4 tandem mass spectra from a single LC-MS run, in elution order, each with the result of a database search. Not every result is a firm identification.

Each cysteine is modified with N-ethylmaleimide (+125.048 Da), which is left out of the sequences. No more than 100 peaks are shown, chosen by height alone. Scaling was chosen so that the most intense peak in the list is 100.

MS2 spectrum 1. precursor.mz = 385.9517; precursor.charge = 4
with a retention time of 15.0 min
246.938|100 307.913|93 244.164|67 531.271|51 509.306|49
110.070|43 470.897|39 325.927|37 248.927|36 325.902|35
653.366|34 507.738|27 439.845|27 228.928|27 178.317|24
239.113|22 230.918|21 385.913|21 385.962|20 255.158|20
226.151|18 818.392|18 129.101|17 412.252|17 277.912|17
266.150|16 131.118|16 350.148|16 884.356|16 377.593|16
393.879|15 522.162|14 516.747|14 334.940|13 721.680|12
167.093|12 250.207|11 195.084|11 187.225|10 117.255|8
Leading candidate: LQTHPSSHGSPPAPK, 0.90
Calculated mass: 1539.7794 Da; Mass error: -1.1 ppm; Backbone bonds with an ion: 5 of 14
Fragment ions:
| m/z | ion |
|---|---|
| 110.070 | imm(H) |
| 129.101 | y1-H2O |
| 244.164 | y2 |
| 255.158 | y5²⁺ |
| 266.150 | PPA internal |
| 412.252 | y4 |
| 507.738 | b10-H2O²⁺ |
| 509.306 | y5 |
| 516.747 | b10²⁺ |
| 531.271 | y11²⁺ |
| 653.366 | y7 |

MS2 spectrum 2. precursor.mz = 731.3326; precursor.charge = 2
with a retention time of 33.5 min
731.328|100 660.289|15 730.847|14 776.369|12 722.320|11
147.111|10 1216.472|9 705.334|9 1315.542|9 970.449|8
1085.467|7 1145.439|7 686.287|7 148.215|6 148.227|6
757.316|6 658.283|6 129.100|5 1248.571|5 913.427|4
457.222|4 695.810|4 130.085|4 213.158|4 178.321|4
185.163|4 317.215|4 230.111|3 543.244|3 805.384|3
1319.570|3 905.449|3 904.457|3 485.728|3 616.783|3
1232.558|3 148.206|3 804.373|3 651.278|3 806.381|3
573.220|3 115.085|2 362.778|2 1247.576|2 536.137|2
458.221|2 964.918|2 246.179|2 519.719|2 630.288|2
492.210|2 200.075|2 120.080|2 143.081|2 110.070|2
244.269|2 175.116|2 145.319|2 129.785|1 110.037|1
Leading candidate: AASFDGHAGESDAVK, 0.99
Calculated mass: 1460.6532 Da; Mass error: -1.7 ppm; Backbone bonds with an ion: 11 of 14; Specificity: one end was not made by the enzyme
Fragment ions:
| m/z | ion |
|---|---|
| 110.070 | imm(H) |
| 115.085 | a2 |
| 120.080 | imm(F) |
| 129.100 | y1-H2O |
| 130.085 | y1-NH3 |
| 143.081 | b2 |
| 147.111 | y1 |
| 230.111 | b3 |
| 246.179 | y2 |
| 317.215 | y3 |
| 457.222 | y9²⁺ |
| 485.728 | y10²⁺ |
| 492.210 | b5 |
| 543.244 | y11²⁺ |
| 573.220 | b12²⁺ |
| 616.783 | y12²⁺ |
| 651.278 | y13-H2O²⁺ |
| 658.283 | b14²⁺ |
| 660.289 | y13²⁺ |
| 686.287 | b7 |
| 695.810 | y14²⁺ |
| 705.334 | y7 |
| 722.320 | precursor-H2O²⁺ |
| 731.328 | precursor²⁺ |
| 757.316 | b8 |
| 776.369 | y8 |
| 913.427 | y9 |
| 970.449 | y10 |
| 1085.467 | y11 |
| 1145.439 | b12 |
| 1216.472 | b13 |
| 1232.558 | y12 |
| 1315.542 | b14 |
| 1319.570 | y13 |

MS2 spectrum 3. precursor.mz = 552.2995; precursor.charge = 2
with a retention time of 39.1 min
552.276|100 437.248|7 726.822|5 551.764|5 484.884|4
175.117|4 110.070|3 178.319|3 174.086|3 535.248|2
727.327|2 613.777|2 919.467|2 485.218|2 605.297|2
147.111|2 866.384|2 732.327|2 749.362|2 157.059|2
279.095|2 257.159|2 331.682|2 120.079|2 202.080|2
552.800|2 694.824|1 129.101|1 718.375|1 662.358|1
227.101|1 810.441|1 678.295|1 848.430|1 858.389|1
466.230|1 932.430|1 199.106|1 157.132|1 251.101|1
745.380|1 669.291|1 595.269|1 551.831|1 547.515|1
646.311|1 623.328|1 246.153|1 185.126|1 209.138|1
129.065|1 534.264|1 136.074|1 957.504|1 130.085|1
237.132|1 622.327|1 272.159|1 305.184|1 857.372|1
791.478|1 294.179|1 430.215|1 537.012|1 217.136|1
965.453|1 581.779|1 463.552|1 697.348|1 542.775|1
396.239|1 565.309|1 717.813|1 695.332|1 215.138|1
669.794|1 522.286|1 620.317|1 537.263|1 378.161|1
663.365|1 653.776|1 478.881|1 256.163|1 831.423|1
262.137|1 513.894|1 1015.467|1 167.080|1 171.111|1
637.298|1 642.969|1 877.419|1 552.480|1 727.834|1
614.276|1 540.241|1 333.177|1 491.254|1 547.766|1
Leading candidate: ALAVEDVTSAK, 0.80
Fragment ions:
| m/z | ion |
|---|---|
| 129.101 | y1-H2O |
| 130.085 | y1-NH3 |
| 147.111 | y1 |
| 157.132 | a2 |
| 185.126 | b2 |
| 256.163 | b3 |
| 305.184 | y3 |
| 620.317 | y6 |
| 732.327 | y7-NH3 |
| 749.362 | y7 |
| 831.423 | y8-NH3 |
| 848.430 | y8 |
| 919.467 | y9 |
| 957.504 | b10 |

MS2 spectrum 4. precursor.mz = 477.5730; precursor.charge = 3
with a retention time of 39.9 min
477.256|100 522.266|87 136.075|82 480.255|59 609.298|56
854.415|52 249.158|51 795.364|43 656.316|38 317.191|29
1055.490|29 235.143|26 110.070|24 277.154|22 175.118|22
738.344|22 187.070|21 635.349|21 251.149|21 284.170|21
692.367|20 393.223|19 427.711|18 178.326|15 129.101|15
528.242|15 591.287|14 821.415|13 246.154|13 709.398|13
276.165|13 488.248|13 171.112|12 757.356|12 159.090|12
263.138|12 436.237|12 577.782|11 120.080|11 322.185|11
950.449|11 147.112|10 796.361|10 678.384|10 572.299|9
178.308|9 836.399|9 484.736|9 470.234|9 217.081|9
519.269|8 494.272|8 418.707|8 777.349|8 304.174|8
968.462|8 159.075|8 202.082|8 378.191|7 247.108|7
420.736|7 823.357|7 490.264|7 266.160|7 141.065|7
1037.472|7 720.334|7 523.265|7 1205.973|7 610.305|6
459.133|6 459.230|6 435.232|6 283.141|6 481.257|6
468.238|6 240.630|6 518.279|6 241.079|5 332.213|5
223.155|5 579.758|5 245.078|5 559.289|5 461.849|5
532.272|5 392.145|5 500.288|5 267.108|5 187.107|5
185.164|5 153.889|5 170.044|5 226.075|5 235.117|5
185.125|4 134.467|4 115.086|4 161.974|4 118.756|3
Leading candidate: HLAAEIGEEYAAR picked at isotope +1, 0.99
Calculated mass: 1428.6997 Da; Backbone bonds with an ion: 11 of 12
Fragment ions:
| m/z | ion |
|---|---|
| 110.070 | imm(H) |
| 136.075 | imm(Y) |
| 159.075 | GE-CO internal |
| 171.112 | IG internal |
| 175.118 | y1 |
| 187.070 | GE internal |
| 223.155 | a2 |
| 240.630 | y4²⁺ |
| 246.154 | y2 |
| 251.149 | b2 |
| 304.174 | b3-H2O |
| 317.191 | y3 |
| 322.185 | b3 |
| 393.223 | b4 |
| 480.255 | y4 |
| 481.257 | y4 M+1 |
| 494.272 | a5 |
| 522.266 | b5 |
| 523.265 | b5 M+1 |
| 591.287 | y5-H2O |
| 609.298 | y5 |
| 610.305 | y5 M+1 |
| 635.349 | b6 |
| 692.367 | b7 |
| 720.334 | y6-H2O |
| 738.344 | y6 |
| 777.349 | y7-H2O |
| 795.364 | y7 |
| 796.361 | y7 M+1 |
| 821.415 | b8 |
| 950.449 | b9 |
| 1037.472 | y9 |

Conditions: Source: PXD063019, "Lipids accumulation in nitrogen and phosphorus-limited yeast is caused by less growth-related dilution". Organisms in this study: Yarrowia lipolytica and Rhodotorula toruloides. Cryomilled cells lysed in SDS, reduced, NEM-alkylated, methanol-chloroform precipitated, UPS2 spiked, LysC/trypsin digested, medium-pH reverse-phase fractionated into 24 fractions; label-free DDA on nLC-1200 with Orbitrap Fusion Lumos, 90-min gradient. Sample conditions: strain: IFO0880; material: cells; method: label-free data-dependent acquisition, Orbitrap Fusion Lumos. Cleavage enzyme: trypsin. Dissociation method: HCD.